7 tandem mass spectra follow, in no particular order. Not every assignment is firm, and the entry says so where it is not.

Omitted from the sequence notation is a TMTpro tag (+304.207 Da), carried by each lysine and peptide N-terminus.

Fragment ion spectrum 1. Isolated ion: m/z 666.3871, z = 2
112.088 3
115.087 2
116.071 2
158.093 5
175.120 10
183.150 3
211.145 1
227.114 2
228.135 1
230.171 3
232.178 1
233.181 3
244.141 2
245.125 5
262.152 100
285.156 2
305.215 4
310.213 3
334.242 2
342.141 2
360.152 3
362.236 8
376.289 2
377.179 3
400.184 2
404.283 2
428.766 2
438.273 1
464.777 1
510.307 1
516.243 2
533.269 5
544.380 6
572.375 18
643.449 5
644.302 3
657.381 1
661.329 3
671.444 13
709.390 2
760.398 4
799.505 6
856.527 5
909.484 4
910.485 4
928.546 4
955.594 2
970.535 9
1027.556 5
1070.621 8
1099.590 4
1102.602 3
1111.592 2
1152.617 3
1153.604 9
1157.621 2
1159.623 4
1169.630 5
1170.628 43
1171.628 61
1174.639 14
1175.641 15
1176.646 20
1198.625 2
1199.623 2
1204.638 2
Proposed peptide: GPLVQGVDSR
P(correct): 99%
Elemental formula: C51[13C]7H99N15[15N]2O18 | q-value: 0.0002 | Protein: Titin (Ttn, A2ASS6) | Order not shown by the fragments: P2-L3
Annotation: 112.09: Imm-R-NH3, 158.09: y1-NH3, 175.12: y1, 183.15: internal PL-CO, 211.15: internal PL, 228.14: internal VQ, 244.14: y2-H2O, 245.13: y2-NH3, 262.15: y2, 285.16: internal VQG, 305.22: whole tag, 310.21: internal PLV, 334.24: a1, 360.15: y3-NH3, 362.24: b1, 377.18: y3, 400.18: internal QGVD, 438.27: internal PLVQ, 516.24: y5-NH3, 533.27: y5, 544.38: a3, 572.38: b3, 643.45: a4, 644.30: y6-NH3, 657.38: parent-H2O 2+, 661.33: y6, 671.44: b4, 760.40: y7, 799.51: b5, 856.53: b6, 955.59: b7, 970.54: y9, 1070.62: b8

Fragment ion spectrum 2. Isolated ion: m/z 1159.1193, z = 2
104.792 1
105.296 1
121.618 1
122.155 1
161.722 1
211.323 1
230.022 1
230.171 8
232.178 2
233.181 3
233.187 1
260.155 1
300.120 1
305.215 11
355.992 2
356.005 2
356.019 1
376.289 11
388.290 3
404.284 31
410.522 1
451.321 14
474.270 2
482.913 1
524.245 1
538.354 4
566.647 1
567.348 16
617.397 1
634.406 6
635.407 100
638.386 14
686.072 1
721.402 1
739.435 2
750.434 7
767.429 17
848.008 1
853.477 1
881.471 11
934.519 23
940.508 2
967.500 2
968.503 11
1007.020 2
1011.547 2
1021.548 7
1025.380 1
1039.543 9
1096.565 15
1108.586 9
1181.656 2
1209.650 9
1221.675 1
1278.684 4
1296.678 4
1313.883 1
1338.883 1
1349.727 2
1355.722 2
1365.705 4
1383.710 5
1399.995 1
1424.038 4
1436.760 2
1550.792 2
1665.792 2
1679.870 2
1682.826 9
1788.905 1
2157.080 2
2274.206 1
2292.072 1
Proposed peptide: VYAENSAGLSSPSDPSK
P(correct): 99%
Elemental formula: C88[13C]14H163N21[15N]4O35 | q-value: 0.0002 | Protein: Titin (Ttn, A2ASS6) | Order not shown by the fragments: P12-S13
Annotation: 300.12: internal PSD, 305.22: whole tag, 376.29: a1, 404.28: b1, 451.32: y1, 538.35: y2, 567.35: b2, 617.40: y3-H2O, 635.41: y3, 638.39: b3, 739.44: a4, 750.43: y4, 767.43: b4, 853.48: a5, 881.47: b5, 934.52: y6, 940.51: a6, 968.50: b6, 1011.55: a7, 1021.55: y7, 1039.54: b7, 1096.57: b8, 1108.59: y8, 1181.66: a9, 1209.65: b9, 1221.68: y9, 1278.68: y10, 1296.68: b10, 1349.73: y11, 1355.72: a11, 1365.71: b11-H2O, 1383.71: b11, 1436.76: y12, 1550.79: y13, 1665.79: b14-NH3, 1682.83: b14

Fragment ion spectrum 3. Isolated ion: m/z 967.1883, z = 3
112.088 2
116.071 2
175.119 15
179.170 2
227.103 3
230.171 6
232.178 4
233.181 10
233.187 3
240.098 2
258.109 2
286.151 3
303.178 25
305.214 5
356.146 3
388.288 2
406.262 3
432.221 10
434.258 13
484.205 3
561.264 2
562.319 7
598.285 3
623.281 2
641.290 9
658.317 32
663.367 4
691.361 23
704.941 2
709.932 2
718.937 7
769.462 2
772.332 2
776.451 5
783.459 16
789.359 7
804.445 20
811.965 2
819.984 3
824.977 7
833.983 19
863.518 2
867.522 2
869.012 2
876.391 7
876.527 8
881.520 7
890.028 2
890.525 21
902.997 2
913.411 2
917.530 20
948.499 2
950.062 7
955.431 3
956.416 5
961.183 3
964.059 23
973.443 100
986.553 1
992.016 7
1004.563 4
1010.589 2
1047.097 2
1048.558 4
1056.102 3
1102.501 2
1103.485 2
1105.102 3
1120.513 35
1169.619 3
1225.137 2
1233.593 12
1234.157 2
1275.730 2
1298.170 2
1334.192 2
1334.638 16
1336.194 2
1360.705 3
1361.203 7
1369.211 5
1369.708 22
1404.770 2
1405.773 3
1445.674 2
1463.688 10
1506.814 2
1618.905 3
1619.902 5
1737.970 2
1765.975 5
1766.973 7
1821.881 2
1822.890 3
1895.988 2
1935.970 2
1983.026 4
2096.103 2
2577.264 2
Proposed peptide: EQELLSKETLFPSMPEEQR
P(correct): 99%
Elemental formula: C115[13C]14H209N27[15N]4O41S | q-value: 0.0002 | Protein: Titin (Ttn, A2ASS6) | Order not shown by the fragments: none
Annotation: 112.09: Imm-R-NH3, 175.12: y1, 227.10: internal PE, 240.10: internal QE-H2O, 258.11: internal QE, 286.15: y2-NH3, 303.18: y2, 305.21: whole tag, 356.15: internal PEE, 406.26: a1, 432.22: y3, 434.26: b1, 484.21: internal PEEQ, 561.26: y4, 562.32: b2, 641.29: y5-NH3, 658.32: y5, 663.37: a3, 691.36: b3, 709.93: b7-H2O 2+, 718.94: b7 2+, 772.33: y6-NH3, 776.45: a4, 783.46: b8 2+, 789.36: y6, 804.45: b4, 824.98: b9-H2O 2+, 833.98: b9 2+, 876.39: y7, 881.52: b10-H2O 2+, 890.53: b10 2+, 917.53: b5, 948.50: y13 2+, 955.43: y8-H2O, 956.42: y8-NH3, 961.18: parent-H2O 3+, 964.06: b11 2+, 973.44: y8, 986.55: b6-H2O, 992.02: y14 2+, 1004.56: b6, 1047.10: b13-H2O 2+, 1048.56: y15 2+, 1056.10: b13 2+, 1102.50: y9-H2O, 1103.49: y9-NH3, 1105.10: y16 2+, 1120.51: y9, 1169.62: y17 2+, 1225.14: y18-NH3 2+, 1233.59: y10, 1334.64: y11, 1445.67: y12-H2O, 1463.69: y12, 1895.99: y13, 1983.03: y14, 2096.10: y15

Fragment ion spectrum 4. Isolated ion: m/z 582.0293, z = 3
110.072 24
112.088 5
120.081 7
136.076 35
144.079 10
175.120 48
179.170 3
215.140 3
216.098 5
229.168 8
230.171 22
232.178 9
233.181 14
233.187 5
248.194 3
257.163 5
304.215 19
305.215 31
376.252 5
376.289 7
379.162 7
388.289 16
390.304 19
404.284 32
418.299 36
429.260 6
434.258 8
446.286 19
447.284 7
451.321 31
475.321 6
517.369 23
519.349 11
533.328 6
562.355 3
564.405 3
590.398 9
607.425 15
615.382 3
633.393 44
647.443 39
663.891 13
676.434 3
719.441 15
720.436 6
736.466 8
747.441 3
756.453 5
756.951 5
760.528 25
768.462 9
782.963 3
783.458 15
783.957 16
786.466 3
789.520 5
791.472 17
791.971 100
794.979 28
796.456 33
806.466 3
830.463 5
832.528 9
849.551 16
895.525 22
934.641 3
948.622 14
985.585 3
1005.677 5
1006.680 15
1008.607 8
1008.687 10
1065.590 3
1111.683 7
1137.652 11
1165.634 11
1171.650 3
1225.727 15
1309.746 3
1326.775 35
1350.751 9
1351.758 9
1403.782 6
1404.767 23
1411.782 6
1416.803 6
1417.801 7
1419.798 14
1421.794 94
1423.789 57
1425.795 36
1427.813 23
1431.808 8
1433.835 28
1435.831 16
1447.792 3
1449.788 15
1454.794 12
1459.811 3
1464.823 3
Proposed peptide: ITNYVIEKR
P(correct): 50%
Alternatives: ITNYVLEKR - 50%
Annotation for the leading candidate: 112.09: Imm-R-NH3, 136.08: Imm-Y, 175.12: y1, 304.22: y2 2+, 305.22: whole tag, 379.16: internal TNY, 390.30: a1, 418.30: b1, 519.35: b2, 590.40: y2-NH3, 607.43: y2, 615.38: b3-H2O, 633.39: b3, 663.89: y8 2+, 719.44: y3-NH3, 736.47: y3, 768.46: a4, 796.46: b4, 832.53: y4-NH3, 849.55: y4, 895.53: b5, 948.62: y5, 1008.61: b6, 1111.68: y6, 1137.65: b7, 1225.73: y7, 1309.75: y8-NH3, 1326.78: y8

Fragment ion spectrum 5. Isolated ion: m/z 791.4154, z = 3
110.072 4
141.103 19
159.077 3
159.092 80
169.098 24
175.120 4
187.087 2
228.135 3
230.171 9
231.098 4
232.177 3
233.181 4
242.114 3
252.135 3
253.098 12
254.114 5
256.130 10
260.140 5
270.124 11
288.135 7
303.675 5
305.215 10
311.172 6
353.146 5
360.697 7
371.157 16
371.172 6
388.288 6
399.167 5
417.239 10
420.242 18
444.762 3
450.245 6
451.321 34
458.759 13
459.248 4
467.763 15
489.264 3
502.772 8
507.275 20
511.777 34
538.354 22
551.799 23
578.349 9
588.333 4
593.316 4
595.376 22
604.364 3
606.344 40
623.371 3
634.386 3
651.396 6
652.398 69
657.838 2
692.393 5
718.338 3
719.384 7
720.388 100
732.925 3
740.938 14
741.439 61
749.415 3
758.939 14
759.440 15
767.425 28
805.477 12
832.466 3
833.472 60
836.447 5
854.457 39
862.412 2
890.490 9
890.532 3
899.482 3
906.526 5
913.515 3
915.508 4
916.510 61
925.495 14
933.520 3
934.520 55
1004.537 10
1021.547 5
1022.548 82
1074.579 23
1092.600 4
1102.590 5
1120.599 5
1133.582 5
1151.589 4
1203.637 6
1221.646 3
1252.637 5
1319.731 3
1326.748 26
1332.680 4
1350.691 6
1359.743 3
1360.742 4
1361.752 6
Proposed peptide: DSVNLTWTEPASDGGSK
P(correct): 99%
Elemental formula: C90[13C]14H164N22[15N]4O36 | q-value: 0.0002 | Protein: Titin (Ttn, A2ASS6) | Order not shown by the fragments: none
Annotation: 141.10: internal PA-CO, 159.08: internal AS, 159.09: Imm-W, 169.10: internal PA, 228.14: internal NL, 231.10: internal TE, 256.13: internal PAS, 260.14: internal TW-CO, 270.12: internal TW-H2O, 288.14: internal TW, 305.22: whole tag, 371.16: internal PASD, 420.24: b1, 451.32: y1, 489.26: b2-H2O, 502.77: y8-H2O 2+, 507.28: b2, 511.78: y8 2+, 538.35: y2, 578.35: a3, 588.33: b3-H2O, 595.38: y3, 606.34: b3, 634.39: y4-H2O, 652.40: y4, 692.39: a4, 720.39: b4, 749.42: y5-H2O, 767.43: y5, 805.48: a5, 833.47: b5, 836.45: y6-H2O, 854.46: y6, 906.53: a6, 916.51: b6-H2O, 925.50: y7, 934.52: b6, 1004.54: y8-H2O, 1022.55: y8, 1092.60: a7, 1102.59: b7-H2O, 1120.60: b7, 1133.58: y9-H2O, 1151.59: y9, 1203.64: b8-H2O, 1221.65: b8, 1252.64: y10, 1332.68: b9-H2O, 1350.69: b9

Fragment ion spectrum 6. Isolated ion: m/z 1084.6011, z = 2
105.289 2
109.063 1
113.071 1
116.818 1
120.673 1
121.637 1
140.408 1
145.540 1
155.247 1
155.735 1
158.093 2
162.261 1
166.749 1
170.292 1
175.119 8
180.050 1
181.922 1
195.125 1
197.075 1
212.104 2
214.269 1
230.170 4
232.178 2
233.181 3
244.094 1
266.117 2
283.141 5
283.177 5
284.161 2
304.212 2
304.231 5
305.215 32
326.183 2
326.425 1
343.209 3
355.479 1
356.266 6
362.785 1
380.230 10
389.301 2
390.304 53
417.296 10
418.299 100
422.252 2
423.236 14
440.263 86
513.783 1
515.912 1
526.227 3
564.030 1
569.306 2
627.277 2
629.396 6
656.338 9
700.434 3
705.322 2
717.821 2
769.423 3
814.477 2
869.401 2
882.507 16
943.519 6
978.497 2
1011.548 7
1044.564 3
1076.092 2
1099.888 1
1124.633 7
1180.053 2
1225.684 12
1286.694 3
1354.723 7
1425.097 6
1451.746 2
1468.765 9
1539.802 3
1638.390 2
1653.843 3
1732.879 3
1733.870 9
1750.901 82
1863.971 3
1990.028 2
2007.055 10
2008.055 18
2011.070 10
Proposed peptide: LPNANETLELLSEPPAR
P(correct): 99%
Elemental formula: C89[13C]7H159N23[15N]2O31 | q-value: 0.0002 | Protein: Titin (Ttn, A2ASS6) | Order not shown by the fragments: P15-A16
Annotation: 158.09: y1-NH3, 175.12: y1, 212.10: internal PN, 244.09: internal NE, 283.14: internal PNA, 305.22: whole tag, 326.18: y3-NH3, 343.21: y3, 390.30: a1, 418.30: b1, 422.25: y4-H2O, 423.24: y4-NH3, 440.26: y4, 526.23: internal PNANE, 569.31: y5, 627.28: internal PNANET, 629.40: b3, 656.34: y6, 700.43: b4, 769.42: y7, 814.48: b5, 882.51: y8, 943.52: b6, 1011.55: y9, 1044.56: b7, 1076.09: parent-NH3 2+, 1124.63: y10, 1225.68: y11, 1286.69: b9, 1354.72: y12, 1451.75: y13-NH3, 1468.77: y13, 1539.80: y14, 1653.84: y15, 1732.88: y16-H2O, 1733.87: y16-NH3, 1750.90: y16

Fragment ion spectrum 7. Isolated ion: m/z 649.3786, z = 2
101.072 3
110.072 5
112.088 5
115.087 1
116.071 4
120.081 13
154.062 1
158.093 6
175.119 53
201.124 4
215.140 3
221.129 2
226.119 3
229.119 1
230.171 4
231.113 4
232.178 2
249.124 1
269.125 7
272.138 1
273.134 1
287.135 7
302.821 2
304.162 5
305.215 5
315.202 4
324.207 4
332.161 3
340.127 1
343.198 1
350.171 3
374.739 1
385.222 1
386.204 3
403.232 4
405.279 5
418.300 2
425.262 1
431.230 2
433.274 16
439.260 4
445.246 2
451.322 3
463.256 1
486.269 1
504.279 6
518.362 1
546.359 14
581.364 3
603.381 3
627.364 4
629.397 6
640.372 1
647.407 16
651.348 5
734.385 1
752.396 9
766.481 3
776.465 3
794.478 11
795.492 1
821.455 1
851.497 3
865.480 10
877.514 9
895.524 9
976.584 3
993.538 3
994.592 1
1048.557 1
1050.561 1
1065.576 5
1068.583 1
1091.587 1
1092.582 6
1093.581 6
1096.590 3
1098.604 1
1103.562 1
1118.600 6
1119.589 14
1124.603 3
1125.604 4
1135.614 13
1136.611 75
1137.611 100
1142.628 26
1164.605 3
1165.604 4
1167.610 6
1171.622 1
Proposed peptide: QLTFTVER
P(correct): 99%
Elemental formula: C52[13C]7H97N13[15N]2O17 | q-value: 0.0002 | Protein: Titin (Ttn, A2ASS6) | Order not shown by the fragments: none
Annotation: 101.07: Imm-Q, 112.09: Imm-R-NH3, 120.08: Imm-F, 158.09: y1-NH3, 175.12: y1, 287.14: y2-NH3, 304.16: y2, 305.22: whole tag, 332.16: internal TFT-H2O, 350.17: internal TFT, 385.22: y3-H2O, 386.20: y3-NH3, 403.23: y3, 405.28: a1, 433.27: b1, 463.26: internal LTFT, 486.27: y4-H2O, 504.28: y4, 518.36: a2, 546.36: b2, 629.40: b3-H2O, 640.37: parent-H2O 2+, 647.41: b3, 651.35: y5, 734.39: y6-H2O, 752.40: y6, 766.48: a4, 776.47: b4-H2O, 794.48: b4, 865.48: y7, 877.51: b5-H2O, 895.52: b5, 976.58: b6-H2O, 994.59: b6

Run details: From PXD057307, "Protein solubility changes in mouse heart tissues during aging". In terms of species, the sample is from Mus musculus. Digested with trypsin. The peptide ions were fragmented by HCD; the mass spectrometer was Q Exactive HF.